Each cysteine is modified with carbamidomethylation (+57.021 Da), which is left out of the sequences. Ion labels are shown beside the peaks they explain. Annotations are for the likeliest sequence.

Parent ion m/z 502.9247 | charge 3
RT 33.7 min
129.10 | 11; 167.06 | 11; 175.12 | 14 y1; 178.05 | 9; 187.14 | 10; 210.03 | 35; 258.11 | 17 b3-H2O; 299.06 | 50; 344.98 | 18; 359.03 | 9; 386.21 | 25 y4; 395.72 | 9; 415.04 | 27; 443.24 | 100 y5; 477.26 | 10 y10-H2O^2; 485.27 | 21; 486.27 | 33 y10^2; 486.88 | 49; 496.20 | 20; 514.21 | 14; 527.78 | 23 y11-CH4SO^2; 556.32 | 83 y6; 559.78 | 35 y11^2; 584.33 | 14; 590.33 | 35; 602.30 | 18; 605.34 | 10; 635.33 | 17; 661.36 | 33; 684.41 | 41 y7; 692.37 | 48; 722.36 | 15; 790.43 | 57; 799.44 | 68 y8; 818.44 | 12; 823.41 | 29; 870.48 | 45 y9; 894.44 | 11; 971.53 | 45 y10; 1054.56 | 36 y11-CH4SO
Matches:
#1 SSTLM(ox)TADKLGPGGR	firm, 99%
PTMs: oxidation on M5; Elemental formula: C61H107N19O23S; Bonds covered: 9 of 14; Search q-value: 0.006; Specificity: one end was not made by the enzyme

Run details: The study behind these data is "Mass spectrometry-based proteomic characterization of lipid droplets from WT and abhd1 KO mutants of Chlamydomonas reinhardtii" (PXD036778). Sample: Chlamydomonas reinhardtii. Sample conditions: material: isolated lipid droplets; treatment: nitrogen starvation; genotype: abhd1-2 knockout. Digestion of the proteins employed trypsin. The instrument used was Q Exactive HF.